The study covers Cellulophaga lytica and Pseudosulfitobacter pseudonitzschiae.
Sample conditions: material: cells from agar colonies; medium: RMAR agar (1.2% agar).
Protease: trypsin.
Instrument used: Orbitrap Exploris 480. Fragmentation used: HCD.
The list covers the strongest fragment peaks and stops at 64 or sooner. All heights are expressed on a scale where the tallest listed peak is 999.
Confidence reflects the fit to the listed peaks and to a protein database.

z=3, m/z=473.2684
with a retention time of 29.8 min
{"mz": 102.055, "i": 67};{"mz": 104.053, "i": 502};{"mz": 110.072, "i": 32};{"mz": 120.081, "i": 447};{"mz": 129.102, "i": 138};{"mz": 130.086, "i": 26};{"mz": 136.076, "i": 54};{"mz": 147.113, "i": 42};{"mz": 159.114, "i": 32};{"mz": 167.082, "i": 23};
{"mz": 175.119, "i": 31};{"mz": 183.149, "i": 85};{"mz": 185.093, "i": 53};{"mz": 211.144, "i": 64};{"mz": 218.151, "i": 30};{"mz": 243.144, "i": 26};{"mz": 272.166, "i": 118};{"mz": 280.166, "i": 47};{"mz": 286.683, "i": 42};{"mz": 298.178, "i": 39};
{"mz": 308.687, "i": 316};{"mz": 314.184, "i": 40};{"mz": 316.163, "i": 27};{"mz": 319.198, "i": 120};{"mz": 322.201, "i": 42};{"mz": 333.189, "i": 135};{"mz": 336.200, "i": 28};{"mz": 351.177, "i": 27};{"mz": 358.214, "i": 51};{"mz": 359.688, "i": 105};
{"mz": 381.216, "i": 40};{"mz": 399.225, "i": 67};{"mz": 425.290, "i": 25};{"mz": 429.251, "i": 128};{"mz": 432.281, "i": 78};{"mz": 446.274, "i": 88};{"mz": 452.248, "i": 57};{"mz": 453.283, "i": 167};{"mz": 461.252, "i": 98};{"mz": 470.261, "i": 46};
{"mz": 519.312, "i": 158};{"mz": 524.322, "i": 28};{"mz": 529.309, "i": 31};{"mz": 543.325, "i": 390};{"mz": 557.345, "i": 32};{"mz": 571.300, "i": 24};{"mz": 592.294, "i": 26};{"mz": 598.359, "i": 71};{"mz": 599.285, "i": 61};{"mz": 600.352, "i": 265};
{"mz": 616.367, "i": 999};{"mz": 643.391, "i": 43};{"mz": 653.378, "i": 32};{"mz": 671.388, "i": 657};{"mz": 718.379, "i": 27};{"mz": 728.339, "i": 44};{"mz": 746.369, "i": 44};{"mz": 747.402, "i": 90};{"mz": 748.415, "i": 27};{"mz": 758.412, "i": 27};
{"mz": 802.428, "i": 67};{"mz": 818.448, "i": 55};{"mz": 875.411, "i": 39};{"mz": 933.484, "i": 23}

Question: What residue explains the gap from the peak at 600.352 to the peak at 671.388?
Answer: The gap comes to 71.036. The residue that fits is alanine (A), residue mass 71.037.

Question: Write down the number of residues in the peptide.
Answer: Residue count: 14.

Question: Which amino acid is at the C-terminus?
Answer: K, lysine.

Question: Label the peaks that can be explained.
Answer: 147.11: y1 +K, 218.15: y2 +A, 319.20: y3 +T, 432.28: y4 +I, 519.31: y5 +S, 616.37: y6 +P, 308.69: y6^2+, 747.40: y7 +M, 818.45: y8 +A, 243.14: b3 +GGK, 453.28: b5 +PI, 600.35: b6 +F, 671.39: b7 +A, 336.20: b7^2+, 802.43: b8 +M, 129.10: y1-18, 130.09: y1-17, 598.36: y6-18, 653.38: b7-18, 425.29: a5, 643.39: a7, 167.08: internal PS-18, 183.15: internal PI-28, 185.09: internal PS, 211.14: internal PI, 280.17: internal PSI-18, 298.18: internal PSI, 358.21: internal PIF, 399.23: internal PSIT, 429.25: internal PIFA, 470.26: internal PSITA, 104.05: immonium M, 120.08: immonium F

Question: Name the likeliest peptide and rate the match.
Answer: GGKPIFAMPSITAK
Estimated confidence: 99%

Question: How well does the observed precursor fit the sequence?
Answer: Computed m/z 473.2672, giving +2.4 ppm error.

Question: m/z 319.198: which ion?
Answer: The peak at m/z 319.198 comes from y3, that is, the last 3 residues (TAK), charge 1+.

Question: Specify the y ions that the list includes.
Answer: y1, y2, y3, y4, y5, y6, y7 and y8.

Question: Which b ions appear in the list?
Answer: b3, b5, b6, b7 and b8.